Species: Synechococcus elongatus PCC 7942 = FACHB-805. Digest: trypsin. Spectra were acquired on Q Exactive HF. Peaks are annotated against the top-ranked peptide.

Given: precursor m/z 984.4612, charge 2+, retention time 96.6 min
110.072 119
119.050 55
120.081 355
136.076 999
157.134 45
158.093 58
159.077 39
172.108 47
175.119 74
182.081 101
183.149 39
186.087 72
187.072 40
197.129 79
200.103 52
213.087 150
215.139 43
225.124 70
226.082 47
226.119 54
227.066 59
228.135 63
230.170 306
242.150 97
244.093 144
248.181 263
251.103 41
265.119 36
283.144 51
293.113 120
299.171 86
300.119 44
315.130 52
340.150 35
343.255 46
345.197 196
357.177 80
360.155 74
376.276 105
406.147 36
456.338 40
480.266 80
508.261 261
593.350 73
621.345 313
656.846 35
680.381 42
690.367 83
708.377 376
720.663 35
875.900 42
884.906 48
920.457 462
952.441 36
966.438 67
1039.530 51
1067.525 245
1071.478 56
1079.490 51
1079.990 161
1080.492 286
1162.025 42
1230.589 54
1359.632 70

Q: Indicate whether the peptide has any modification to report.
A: Yes. To report: a TMT 6/10/11-plex tag on the N-terminus.

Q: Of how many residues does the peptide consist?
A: Number of residues: 14.

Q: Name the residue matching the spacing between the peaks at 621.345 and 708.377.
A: A gap of 87.032 fits serine (S), residue mass 87.032.

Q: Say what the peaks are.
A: 120.081 (immonium F); 136.076 (immonium Y); 159.077 (DA-CO internal); 182.081 (y1); 187.072 (DA internal); 213.087 (PD internal); 230.170 (whole tag); 242.150 (LQ internal); 244.093 (QD internal); 265.119 (YE-CO internal); 293.113 (YE internal); 300.119 (SPD internal); 315.130 (QDA internal); 345.197 (b1); 357.177 (LQD internal); 360.155 (PDF internal); 480.266 (a2); 508.261 (b2); 593.350 (a3); 621.345 (b3); 680.381 (a4); 690.367 (b4-H2O); 708.377 (b4); 920.457 (b6); 1039.530 (a7); 1067.525 (b7); 1230.589 (b8); 1359.632 (b9)

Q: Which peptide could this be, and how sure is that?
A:
* [TMT6plex]-DYISPDFYELQDAY - 99%

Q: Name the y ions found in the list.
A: y1.

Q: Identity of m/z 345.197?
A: mz=345.197; ion=b1; description=the first residue (D), charge 1+

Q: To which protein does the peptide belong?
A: NAD(P)H-quinone oxidoreductase subunit J (ndhJ, Q31P07), residues 159 to 172 (not unique: other genes encoding it, 1).

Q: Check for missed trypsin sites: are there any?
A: None were missed.